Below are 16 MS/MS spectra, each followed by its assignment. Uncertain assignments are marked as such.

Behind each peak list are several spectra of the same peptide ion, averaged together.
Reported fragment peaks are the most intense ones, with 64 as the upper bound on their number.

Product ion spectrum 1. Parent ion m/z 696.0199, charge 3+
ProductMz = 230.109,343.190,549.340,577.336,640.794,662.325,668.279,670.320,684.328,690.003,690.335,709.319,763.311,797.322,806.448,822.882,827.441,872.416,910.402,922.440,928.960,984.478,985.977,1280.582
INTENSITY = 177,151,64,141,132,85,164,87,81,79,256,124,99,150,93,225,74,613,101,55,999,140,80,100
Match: TQLVQVHPSSVLEGDEYGK
Confidence: fairly high, 90%
Other candidates: none in contention
Bonds covered: 9 of 18; Stretches of unproven order: Q5-V6, P8-V11, G14-K19
Assigned peaks: y17²⁺ at 928.96, y16²⁺ at 872.42, prec-NH3³⁺ at 690.34, y15²⁺ at 822.88, b2 at 230.11, y6 at 668.28, b3 at 343.19, y7 at 797.32, y18-NH3²⁺ at 984.48, y12²⁺ at 640.79, y13²⁺ at 709.32, y8 at 910.40, y12 at 1280.58, b7 at 806.45, y18³⁺ at 662.33, prec-H2O³⁺ at 690.00

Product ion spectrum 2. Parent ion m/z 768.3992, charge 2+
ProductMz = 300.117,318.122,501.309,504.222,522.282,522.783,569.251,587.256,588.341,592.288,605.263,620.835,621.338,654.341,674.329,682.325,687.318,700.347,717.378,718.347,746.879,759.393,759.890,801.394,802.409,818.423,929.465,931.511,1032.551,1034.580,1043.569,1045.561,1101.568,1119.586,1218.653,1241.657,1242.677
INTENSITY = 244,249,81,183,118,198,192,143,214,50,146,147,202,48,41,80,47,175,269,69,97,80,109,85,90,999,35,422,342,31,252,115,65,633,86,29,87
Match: STEVSTITESLVNR
Confidence: high, 99%
Other candidates: none in contention
Bonds covered: 8 of 13; Stretches of unproven order: S1-E3, L11-R14
Assigned peaks: y7 at 818.42, y10 at 1119.59, y8 at 931.51, y9 at 1032.55, y6 at 717.38, b3 at 318.12, b3-H2O at 300.12, y5 at 588.34, b5 at 504.22, b7-H2O at 700.35, b6 at 605.26, b6-H2O at 587.26, prec-NH3²⁺ at 759.89, y11 at 1218.65, b8-H2O at 801.39, y4 at 501.31, prec-H2O²⁺ at 759.39, b7 at 718.35, y10-H2O at 1101.57

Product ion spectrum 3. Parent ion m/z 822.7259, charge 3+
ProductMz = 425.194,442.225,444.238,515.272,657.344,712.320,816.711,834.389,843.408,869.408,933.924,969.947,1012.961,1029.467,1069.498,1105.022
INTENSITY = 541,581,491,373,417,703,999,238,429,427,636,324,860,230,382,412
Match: QEALSAEADKPPAEGEGEAAAPAEK
Confidence: fairly high, 90%
Other candidates: none in contention
Bonds covered: 11 of 24; Stretches of unproven order: Q1-E2, S5-A6, A8-K10, P11-E14, G15-E16, G17-E18, P22-K25
Assigned peaks: prec-H2O³⁺ at 816.71, y21²⁺ at 1012.96, y15²⁺ at 712.32, y19²⁺ at 933.92, b4 at 442.23, b4-NH3 at 425.19, y4 at 444.24, y9 at 843.41, y18²⁺ at 869.41, y7 at 657.34, y23²⁺ at 1105.02, y22²⁺ at 1069.50, y5 at 515.27, y11 at 1029.47

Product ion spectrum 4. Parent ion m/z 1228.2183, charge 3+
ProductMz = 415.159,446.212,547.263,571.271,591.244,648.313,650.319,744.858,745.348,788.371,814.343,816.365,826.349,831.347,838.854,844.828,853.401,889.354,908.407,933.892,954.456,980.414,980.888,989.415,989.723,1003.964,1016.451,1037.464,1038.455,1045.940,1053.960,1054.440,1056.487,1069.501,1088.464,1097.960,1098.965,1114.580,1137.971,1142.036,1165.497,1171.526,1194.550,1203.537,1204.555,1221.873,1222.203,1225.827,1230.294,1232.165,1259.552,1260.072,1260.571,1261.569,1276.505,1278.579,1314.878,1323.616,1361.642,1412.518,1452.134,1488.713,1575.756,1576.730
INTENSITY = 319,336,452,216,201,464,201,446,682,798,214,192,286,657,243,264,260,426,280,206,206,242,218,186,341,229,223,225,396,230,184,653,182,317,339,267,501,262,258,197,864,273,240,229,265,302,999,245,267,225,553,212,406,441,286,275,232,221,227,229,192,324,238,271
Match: TAAAQQMEMEANQ[Deamidated]SGQTSLESPLLEQEMTTDPSK
Confidence: very low, 30%
Other candidates: TAAAQQMEMEANQSGQ[Deamidated]TSLESPLLEQEMTTDPSK [very low, 30%]; TAAAQQMEMEAN[Deamidated]QSGQTSLESPLLEQEMTTDPSK [very low, 25%]
Same sequence; the site is what is uncertain.
Assigned peaks for the first candidate: prec-H2O³⁺ at 1222.20, y10 at 1165.50, y14²⁺ at 788.37, y13²⁺ M+1 at 745.35, b8 at 831.35, y6 at 648.31, y5 at 547.26, y13²⁺ at 744.86, y11-NH3 at 1261.57, y11-H2O at 1260.57, y4 at 446.21, y13 at 1488.71, b12 at 1276.51, y8 at 908.41, y11 at 1278.58, y14 at 1575.76, b6 at 571.27, b8-NH3 at 814.34

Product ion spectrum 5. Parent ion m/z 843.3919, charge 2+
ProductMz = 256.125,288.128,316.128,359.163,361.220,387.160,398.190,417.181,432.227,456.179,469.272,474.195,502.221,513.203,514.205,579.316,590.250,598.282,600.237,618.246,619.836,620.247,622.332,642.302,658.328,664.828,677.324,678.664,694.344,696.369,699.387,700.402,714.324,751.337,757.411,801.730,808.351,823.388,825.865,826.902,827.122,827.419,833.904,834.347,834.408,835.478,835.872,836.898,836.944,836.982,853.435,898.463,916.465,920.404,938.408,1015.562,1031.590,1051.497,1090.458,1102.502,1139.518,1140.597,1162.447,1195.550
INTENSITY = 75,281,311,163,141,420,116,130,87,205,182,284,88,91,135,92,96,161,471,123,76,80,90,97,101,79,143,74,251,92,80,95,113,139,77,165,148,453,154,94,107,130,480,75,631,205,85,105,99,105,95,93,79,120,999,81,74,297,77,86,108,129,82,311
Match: QGFASGSLDEDAFSVR
Confidence: high, 99%
Other candidates: none in contention
Bonds covered: 8 of 15; Stretches of unproven order: Q1-F3, A4-S5, G6-S7, A12-F13, S14-R16
Assigned peaks: y8 at 938.41, prec-H2O²⁺ at 834.41, y7 at 823.39, b4-NH3 at 387.16, b3-NH3 at 316.13, y11 at 1195.55, y9 at 1051.50, b5-NH3 at 474.20, y6 at 694.34, y11²⁺ at 598.28, y13²⁺ at 677.32, y3 at 361.22, b7-NH3 at 618.25, y8-H2O at 920.40, y5 at 579.32, b11-NH3 at 1090.46

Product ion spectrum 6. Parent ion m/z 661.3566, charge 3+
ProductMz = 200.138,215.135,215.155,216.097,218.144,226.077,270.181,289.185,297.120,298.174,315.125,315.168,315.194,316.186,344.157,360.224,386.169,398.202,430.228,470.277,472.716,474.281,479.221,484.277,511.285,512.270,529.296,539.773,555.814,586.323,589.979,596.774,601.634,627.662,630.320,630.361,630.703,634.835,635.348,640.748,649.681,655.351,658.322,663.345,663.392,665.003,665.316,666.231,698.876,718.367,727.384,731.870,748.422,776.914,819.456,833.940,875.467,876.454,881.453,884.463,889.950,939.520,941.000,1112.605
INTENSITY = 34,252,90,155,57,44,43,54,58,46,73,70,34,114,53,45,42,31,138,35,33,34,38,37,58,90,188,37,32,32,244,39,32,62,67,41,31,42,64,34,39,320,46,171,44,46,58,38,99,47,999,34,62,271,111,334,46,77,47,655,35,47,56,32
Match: TLTNVGGAGTYKASTSLAAAK
Confidence: high, 99%
Other candidates: none in contention
Bonds covered: 14 of 20; Stretches of unproven order: G7-A8, G9-T10, S14-L17, A20-K21
Assigned peaks: y16²⁺ at 727.38, y19²⁺ at 884.46, y18²⁺ at 833.94, prec-H2O³⁺ at 655.35, y17²⁺ at 776.91, b2 at 215.14, y19³⁺ at 589.98, b5 at 529.30, int(TN) at 216.10, b4 at 430.23, b3 at 316.19, y9 at 819.46, y15²⁺ at 698.88, b5-NH3 at 512.27, int(TNV) at 315.17, y8 at 748.42, b5-H2O at 511.29, y2 at 218.14, y20²⁺ at 941.00, y3 at 289.19, y16-H2O²⁺ at 718.37, b3-H2O at 298.17, y19-H2O²⁺ at 875.47, y4 at 360.22, y13²⁺ at 634.84, y2-H2O at 200.14, y10²⁺ at 474.28, y11²⁺ at 555.81, b6 at 586.32

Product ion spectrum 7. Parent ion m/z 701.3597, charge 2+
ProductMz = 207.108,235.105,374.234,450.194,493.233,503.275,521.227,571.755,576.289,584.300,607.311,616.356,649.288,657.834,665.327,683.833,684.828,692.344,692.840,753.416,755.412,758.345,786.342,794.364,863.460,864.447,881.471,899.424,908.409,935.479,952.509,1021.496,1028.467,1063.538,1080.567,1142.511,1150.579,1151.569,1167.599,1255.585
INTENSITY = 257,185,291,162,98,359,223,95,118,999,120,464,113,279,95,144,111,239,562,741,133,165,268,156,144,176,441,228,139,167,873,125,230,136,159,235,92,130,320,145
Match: SFSQAQHLENLK
Confidence: high, 99%
Other candidates: none in contention
Bonds covered: 11 of 11; Stretches of unproven order: none
Assigned peaks: y10²⁺ at 584.30, y8 at 952.51, y6 at 753.42, prec-NH3²⁺ at 692.84, y5 at 616.36, y7 at 881.47, y4 at 503.28, y10 at 1167.60, y3 at 374.23, y11²⁺ at 657.83, b7 at 786.34, a2 at 207.11, prec-H2O²⁺ at 692.34, b10 at 1142.51, b9 at 1028.47, b8 at 899.42, b5 at 521.23, b2 at 235.11, y7-NH3 at 864.45, y8-NH3 at 935.48, a7 at 758.35, b4 at 450.19, y9 at 1080.57, b11 at 1255.59, y7-H2O at 863.46, y9-NH3 at 1063.54, y10-NH3 M+1 at 1151.57, b6 at 649.29, a5 at 493.23, b10²⁺ at 571.76, y10-NH3 at 1150.58

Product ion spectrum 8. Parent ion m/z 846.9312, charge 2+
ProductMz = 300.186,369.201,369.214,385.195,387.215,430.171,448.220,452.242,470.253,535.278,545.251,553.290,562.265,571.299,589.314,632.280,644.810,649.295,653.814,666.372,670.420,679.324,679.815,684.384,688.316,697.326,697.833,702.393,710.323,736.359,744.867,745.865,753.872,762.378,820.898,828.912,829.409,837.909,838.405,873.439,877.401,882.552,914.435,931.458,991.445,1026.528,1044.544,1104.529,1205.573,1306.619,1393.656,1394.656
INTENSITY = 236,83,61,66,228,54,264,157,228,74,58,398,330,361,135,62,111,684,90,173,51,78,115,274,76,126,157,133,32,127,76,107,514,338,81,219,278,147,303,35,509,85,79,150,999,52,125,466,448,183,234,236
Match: SVISTTLNDLSNWSR
Confidence: high, 99%
Other candidates: none in contention
Bonds covered: 11 of 14; Stretches of unproven order: S1-V2, W13-R15
Assigned peaks: y8 at 991.45, y5 at 649.30, y13²⁺ at 753.87, y7 at 877.40, y9 at 1104.53, y10 at 1205.57, b6-H2O at 571.30, y6 at 762.38, y4 at 562.27, prec-NH3²⁺ at 838.41, b7-H2O at 684.38, y3 at 448.22, b3 at 300.19, y12 M+1 at 1394.66, y12 at 1393.66, b5-H2O at 470.25, b4 at 387.22, y11 at 1306.62, y12²⁺ M+1 at 697.83, b9 at 931.46, prec-H2O²⁺ at 837.91, b6 at 589.31, b7 at 702.39, y12²⁺ at 697.33, b10 at 1044.54, y11-H2O²⁺ at 644.81, y11²⁺ at 653.81, b9-NH3 at 914.44, y13-H2O²⁺ at 744.87, y12-H2O²⁺ at 688.32, b10-H2O at 1026.53

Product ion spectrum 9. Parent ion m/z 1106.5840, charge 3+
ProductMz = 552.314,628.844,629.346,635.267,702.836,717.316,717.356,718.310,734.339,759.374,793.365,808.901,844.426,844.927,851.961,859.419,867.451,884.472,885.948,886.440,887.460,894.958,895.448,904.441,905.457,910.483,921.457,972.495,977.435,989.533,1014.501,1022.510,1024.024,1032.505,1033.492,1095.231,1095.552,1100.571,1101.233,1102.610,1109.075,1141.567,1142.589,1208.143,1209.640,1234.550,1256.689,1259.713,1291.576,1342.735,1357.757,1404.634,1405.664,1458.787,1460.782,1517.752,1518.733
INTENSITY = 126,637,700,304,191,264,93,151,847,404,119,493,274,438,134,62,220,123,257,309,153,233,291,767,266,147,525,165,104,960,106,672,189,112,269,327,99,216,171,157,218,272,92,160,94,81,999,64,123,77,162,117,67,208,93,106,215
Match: TSGNQFVGIGASDGIIVATATTPGLPETFQIVR
Confidence: fairly high, 90%
Other candidates: none in contention
Bonds covered: 13 of 32; Stretches of unproven order: T1-F6, G8-I9, G10-A11, S12-D13, V17-A20, P23-G24, P26-R33
Assigned peaks: y11 at 1256.69, y8 at 989.53, b7 at 734.34, b9 at 904.44, y11²⁺ M+1 at 629.35, y11²⁺ at 628.84, b9-H2O at 886.44, b6 at 635.27, b9 M+1 at 905.46, b7-NH3 at 717.32, prec-H2O³⁺ at 1100.57, y13 at 1458.79, y8-NH3 at 972.50, y12 at 1357.76, y9 at 1102.61, b7-NH3 M+1 at 718.31, b14 at 1291.58, b15 at 1404.63, b11 at 1032.51, b11-H2O at 1014.50, b16 at 1517.75, y10-NH3 at 1142.59, b13 at 1234.55

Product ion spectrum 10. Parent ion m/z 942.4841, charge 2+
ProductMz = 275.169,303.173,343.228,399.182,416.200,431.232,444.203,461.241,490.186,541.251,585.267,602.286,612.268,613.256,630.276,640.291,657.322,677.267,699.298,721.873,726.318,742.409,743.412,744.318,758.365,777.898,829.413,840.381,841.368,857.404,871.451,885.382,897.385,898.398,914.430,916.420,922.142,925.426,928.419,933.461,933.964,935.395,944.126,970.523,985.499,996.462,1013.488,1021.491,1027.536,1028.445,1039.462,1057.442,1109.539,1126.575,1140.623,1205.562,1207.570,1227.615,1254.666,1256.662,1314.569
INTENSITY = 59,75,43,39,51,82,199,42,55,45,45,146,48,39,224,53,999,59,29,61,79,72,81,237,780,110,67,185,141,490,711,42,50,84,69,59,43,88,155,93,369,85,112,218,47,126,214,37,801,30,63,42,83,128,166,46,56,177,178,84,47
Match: TDINWNLGVLTPEQGAR
Confidence: high, 99%
Other candidates: none in contention
Bonds covered: 11 of 16; Stretches of unproven order: T1-I3, P12-E13, G15-R17
Assigned peaks: y6 at 657.32, y10 at 1027.54, y7 at 758.37, y8 at 871.45, b7 at 857.40, prec-NH3²⁺ at 933.96, b6 at 744.32, b5 at 630.28, y9 at 970.52, b9 at 1013.49, b4 at 444.20, b7-NH3 at 840.38, y12 at 1254.67, b11 at 1227.62, y11 at 1140.62, a5 at 602.29, b10 at 1126.58, b9-NH3 at 996.46, y14²⁺ at 777.90, prec-H2O²⁺ at 933.46, b10-NH3 at 1109.54, y4 at 431.23, b6-H2O at 726.32, y3 at 303.17, b8 at 914.43, a7 at 829.41, y6-NH3 at 640.29, b8-NH3 at 897.39, b5-H2O at 612.27, a9 at 985.50, b5-NH3 at 613.26

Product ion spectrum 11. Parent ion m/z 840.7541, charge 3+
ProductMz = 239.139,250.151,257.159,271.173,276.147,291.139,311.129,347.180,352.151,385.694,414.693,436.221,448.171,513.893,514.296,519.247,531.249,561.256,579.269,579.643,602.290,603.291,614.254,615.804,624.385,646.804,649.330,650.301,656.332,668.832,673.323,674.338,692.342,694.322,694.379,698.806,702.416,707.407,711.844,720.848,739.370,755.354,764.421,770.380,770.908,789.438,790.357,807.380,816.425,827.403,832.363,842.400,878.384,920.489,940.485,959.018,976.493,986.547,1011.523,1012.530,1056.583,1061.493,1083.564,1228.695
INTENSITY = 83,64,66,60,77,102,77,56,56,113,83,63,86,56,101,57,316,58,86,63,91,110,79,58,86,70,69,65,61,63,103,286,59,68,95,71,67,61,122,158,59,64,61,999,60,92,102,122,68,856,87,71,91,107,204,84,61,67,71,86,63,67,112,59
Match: SYTNLLDLAEGNFAALGPAAGAGGGGR
Confidence: fairly high, 90%
Other candidates: none in contention
Bonds covered: 11 of 26; Stretches of unproven order: S1-T3, N4-L5, L8-A14, G21-R27
Assigned peaks: y10 at 770.38, y11 at 827.40, y7 at 531.25, b6-H2O at 674.34, y12 at 940.49, b7 at 807.38, y10²⁺ at 385.69, y9 at 673.32, b7-NH3 at 790.36, y8 at 602.29, b5 at 579.27, y13 M+1 at 1012.53, b4-H2O at 448.17, y13 at 1011.52, b6 at 692.34, b5-H2O at 561.26, b3 at 352.15

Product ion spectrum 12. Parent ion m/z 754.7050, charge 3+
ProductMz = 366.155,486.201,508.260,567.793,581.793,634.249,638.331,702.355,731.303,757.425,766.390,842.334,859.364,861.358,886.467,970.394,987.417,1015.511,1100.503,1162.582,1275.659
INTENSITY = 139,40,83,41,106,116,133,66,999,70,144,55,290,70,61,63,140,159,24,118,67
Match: RLC[Carbamidomethyl]LTLEEFLQQPPC[Carbamidomethyl]DSR
Confidence: fairly high, 90%
Other candidates: none in contention
Bonds covered: 8 of 17; Stretches of unproven order: R1-L6, P14-R18
Assigned peaks: y6 at 731.30, y7 at 859.36, b8 at 1015.51, b12²⁺ at 766.39, y8 at 987.42, y6²⁺ at 366.16, b10²⁺ at 638.33, b9 at 1162.58, y5 at 634.25, b9²⁺ at 581.79, b8²⁺ at 508.26, b6 at 757.43, b10 at 1275.66, b11²⁺ at 702.36, y8-NH3 at 970.39, b7 at 886.47, y7-NH3 at 842.33, y9 at 1100.50

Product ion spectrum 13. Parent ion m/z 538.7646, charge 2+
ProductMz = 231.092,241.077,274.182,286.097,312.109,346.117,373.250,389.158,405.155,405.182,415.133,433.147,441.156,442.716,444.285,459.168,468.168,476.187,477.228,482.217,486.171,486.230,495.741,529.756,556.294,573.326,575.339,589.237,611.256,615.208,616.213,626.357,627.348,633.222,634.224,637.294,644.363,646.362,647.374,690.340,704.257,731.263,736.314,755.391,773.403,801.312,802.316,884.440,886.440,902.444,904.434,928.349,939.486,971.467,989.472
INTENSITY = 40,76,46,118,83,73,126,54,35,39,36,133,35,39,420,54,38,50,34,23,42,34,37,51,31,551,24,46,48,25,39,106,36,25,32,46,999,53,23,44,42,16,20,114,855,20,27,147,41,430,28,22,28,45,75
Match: SSEEAEAVVR
Confidence: high, 99%
Other candidates: none in contention
Bonds covered: 8 of 9; Stretches of unproven order: V9-R10
Assigned peaks: y6 at 644.36, y7 at 773.40, y5 at 573.33, y8 at 902.44, y4 at 444.29, y8-H2O at 884.44, b4 at 433.15, y3 at 373.25, b3-H2O at 286.10, y7-H2O at 755.39, y6-H2O at 626.36, y9 at 989.47, int(SEE) at 346.12, int(EEAE) at 459.17, prec-H2O²⁺ at 529.76, y2 at 274.18, y9-H2O at 971.47, b7 at 704.26, b5-H2O at 486.17, y8-H2O²⁺ at 442.72, b4-H2O at 415.13, a4 at 405.16, y9-H2O²⁺ at 486.23, y5-NH3 at 556.29, b6 at 633.22, b6-H2O at 615.21

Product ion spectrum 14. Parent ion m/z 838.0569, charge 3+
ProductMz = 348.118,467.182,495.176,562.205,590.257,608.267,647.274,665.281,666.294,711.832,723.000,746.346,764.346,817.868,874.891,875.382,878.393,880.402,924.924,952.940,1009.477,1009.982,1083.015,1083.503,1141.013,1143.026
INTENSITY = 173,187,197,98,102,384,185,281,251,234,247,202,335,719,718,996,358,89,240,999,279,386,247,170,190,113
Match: TMDFLGVNPN[Deamidated]SFDGHGNYSLGLR
Confidence: medium, 65%
Other candidates: TMDFLGVNPNSFDGHGN[Deamidated]YSLGLR [very low, 25%]
Same sequence; the site is what is uncertain.
Assigned peaks for the first candidate: y18²⁺ at 952.94, y16²⁺ M+1 at 875.38, y15²⁺ at 817.87, y16²⁺ at 874.89, y19²⁺ M+1 at 1009.98, b5 at 608.27, b8 at 878.39, b7 at 764.35, b6 at 665.28, y19²⁺ at 1009.48, y20²⁺ at 1083.02, y13²⁺ at 711.83, b7-H2O at 746.35, b4 at 495.18, b6-H2O at 647.27, b3 at 348.12, y20²⁺ M+1 at 1083.50, b5-H2O at 590.26, int(PN[Deamidated]SFD) at 562.21

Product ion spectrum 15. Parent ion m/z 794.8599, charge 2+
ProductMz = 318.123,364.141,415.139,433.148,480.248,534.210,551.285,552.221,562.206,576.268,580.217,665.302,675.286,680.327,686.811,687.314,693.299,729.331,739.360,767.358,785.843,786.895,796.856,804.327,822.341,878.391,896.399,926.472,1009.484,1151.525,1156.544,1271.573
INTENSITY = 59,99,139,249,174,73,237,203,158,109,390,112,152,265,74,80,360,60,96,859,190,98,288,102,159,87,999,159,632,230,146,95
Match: TDTDFLESEASAFR
Confidence: high, 99%
Other candidates: none in contention
Bonds covered: 9 of 13; Stretches of unproven order: T1-D2, S11-R14
Assigned peaks: y8 at 896.40, y7 at 767.36, y9 at 1009.48, b5 at 580.22, b6 at 693.30, y6 at 680.33, b4 at 433.15, y5 at 551.29, a5 at 552.22, prec-H2O²⁺ at 785.84, y4 at 480.25, b7 at 822.34, b5-H2O at 562.21, b6-H2O at 675.29, y10 at 1156.54, b4-H2O at 415.14, a6 at 665.30, b7-H2O at 804.33, int(TDF) at 364.14, y11 at 1271.57, y8-H2O at 878.39, y12²⁺ M+1 at 687.31, y12²⁺ at 686.81, b3 at 318.12

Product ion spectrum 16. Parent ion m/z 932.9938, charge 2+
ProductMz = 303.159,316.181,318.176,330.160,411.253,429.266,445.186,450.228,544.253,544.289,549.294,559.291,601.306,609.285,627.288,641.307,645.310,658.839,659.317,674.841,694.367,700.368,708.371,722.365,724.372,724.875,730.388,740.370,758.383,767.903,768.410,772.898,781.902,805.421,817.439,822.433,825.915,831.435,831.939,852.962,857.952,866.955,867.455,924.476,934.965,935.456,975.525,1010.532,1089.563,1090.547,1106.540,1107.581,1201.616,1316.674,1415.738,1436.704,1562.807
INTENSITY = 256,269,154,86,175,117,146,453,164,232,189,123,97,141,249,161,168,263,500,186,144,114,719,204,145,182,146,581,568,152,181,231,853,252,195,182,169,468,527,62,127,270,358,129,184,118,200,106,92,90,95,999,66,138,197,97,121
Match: TITIDDVPGHGPIVFVAN
Confidence: high, 99%
Other candidates: none in contention
Bonds covered: 13 of 17; Stretches of unproven order: T1-I2, G9-G11, P12-I13
Assigned peaks: y11 at 1107.58, b15²⁺ at 781.90, b14²⁺ at 708.37, b7-H2O at 740.37, b7 at 758.38, b16²⁺ M+1 at 831.94, b6 at 659.32, b16²⁺ at 831.44, y4 at 450.23, b17²⁺ M+1 at 867.46, b17²⁺ at 866.96, b3 at 316.18, b13²⁺ at 658.84, y3 at 303.16, b5 at 544.29, b15-H2O²⁺ at 772.90, b14 at 1415.74, y5 at 549.29, b16-H2O²⁺ at 822.43, b4-H2O at 411.25, y16²⁺ at 825.92, b6-H2O at 641.31, int(FVA) at 318.18, a7 at 730.39, int(TIDD) at 445.19, b13 at 1316.67, prec-NH3²⁺ at 924.48, b17-H2O²⁺ at 857.95, int(PGHGPI) at 559.29, b15 at 1562.81, b4 at 429.27, y10 at 1010.53, y14 at 1436.70, b11 at 1106.54, y11-NH3 at 1090.55, int(TID) at 330.16

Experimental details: The sample analysed here came from Zea mays. Acquired with CID fragmentation.